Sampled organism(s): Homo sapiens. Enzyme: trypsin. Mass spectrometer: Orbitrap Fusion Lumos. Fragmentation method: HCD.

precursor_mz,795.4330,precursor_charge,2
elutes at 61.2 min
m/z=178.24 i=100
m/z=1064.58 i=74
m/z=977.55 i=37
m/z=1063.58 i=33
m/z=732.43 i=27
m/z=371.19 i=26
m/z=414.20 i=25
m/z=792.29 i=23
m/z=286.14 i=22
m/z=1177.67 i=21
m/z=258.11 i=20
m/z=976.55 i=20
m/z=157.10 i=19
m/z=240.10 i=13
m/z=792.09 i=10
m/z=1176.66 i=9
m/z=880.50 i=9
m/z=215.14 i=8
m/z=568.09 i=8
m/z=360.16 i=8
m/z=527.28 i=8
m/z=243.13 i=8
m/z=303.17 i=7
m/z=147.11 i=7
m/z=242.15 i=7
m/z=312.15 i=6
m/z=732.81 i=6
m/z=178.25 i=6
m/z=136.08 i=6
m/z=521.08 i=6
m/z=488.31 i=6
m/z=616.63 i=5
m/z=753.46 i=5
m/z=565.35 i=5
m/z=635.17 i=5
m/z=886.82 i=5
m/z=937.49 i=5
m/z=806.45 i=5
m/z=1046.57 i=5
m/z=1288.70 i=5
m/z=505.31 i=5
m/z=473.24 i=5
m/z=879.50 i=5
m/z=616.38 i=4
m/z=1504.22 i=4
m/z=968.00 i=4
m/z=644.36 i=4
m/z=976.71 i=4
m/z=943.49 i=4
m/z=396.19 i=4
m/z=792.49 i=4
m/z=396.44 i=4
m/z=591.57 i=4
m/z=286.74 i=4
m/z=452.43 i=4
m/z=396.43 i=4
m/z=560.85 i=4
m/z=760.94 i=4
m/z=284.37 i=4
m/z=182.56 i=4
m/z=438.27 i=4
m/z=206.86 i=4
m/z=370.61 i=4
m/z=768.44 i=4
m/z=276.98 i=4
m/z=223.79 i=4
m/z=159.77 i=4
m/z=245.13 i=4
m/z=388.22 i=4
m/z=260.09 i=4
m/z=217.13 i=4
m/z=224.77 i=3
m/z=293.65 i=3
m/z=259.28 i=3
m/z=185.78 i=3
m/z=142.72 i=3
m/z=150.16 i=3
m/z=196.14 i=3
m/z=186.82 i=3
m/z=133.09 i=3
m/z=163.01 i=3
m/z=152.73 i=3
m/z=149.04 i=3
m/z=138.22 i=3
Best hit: (carb)-LEQISPFPFDLIK
Match probability: 90%
Close rivals: n/a
Mods: carbamylation on the N-terminus
Calculated mass: 1588.8501 Da
Matched intensity: 28%
Cleavages seen: 9 of 12
Protein's organism: Homo sapiens
Neutral mass: 1588.851 Da
Residues the ladder does not order: P8-F9, D10-I12
Labelled peaks: 147.11 (y1); 157.10 (b1); 286.14 (b2); 360.16 (internal PFD); 371.19 (internal EQI); 396.19 (b3-H2O); 414.20 (b3); 473.24 (internal PFDL); 488.31 (y4); 527.28 (b4); 732.43 (y6); 879.50 (y7); 976.55 (y8); 1063.58 (y9); 1176.66 (y10)